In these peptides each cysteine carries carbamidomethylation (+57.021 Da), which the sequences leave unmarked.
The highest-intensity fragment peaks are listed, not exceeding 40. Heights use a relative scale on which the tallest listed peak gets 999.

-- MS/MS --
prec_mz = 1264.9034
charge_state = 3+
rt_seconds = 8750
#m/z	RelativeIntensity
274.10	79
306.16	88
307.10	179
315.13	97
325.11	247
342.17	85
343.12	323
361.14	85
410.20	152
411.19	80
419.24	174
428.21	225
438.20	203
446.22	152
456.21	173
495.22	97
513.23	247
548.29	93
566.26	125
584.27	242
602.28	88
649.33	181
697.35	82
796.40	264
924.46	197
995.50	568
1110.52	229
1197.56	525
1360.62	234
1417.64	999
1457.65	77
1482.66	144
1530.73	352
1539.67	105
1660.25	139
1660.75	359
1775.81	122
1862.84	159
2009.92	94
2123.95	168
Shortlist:
1. EGSSIGAIDSNLDWSHNFSNMLGYSDAQFTELMR, probability 99%
Modifications: none
Molecular formula: C163H242N44O57S2
Explained intensity: 79%
Bond coverage: 21 of 33
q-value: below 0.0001
Protein's organism: Dicentrarchus labrax
Measured neutral mass: 3791.688 Da
Identified fragments: 306.16 is y2 | 419.24 is y3 | 548.29 is y4 | 649.33 is y5 | 796.40 is y6 | 924.46 is y7 | 995.50 is y8 | 1110.52 is y9 | 1197.56 is y10 | 1360.62 is y11 | 1417.64 is y12 | 1530.73 is y13 | 1775.81 is y15 | 1862.84 is y16 | 2009.92 is y17 | 2123.95 is y18 | 1539.67 is y26^2 | 1660.25 is y29^2 | 274.10 is b3 | 361.14 is b4 | 602.28 is b7 | 343.12 is b4-H2O | 456.21 is b5-H2O | 513.23 is b6-H2O | 584.27 is b7-H2O | 697.35 is b8-H2O | 315.13 is int(DAQ) | 1660.75 is y29^2 13C

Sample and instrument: Organism(s): Dicentrarchus labrax. Sample details: material: liver; time: 85 days of feeding. Proteins were digested with trypsin. MS instrument: Q Exactive.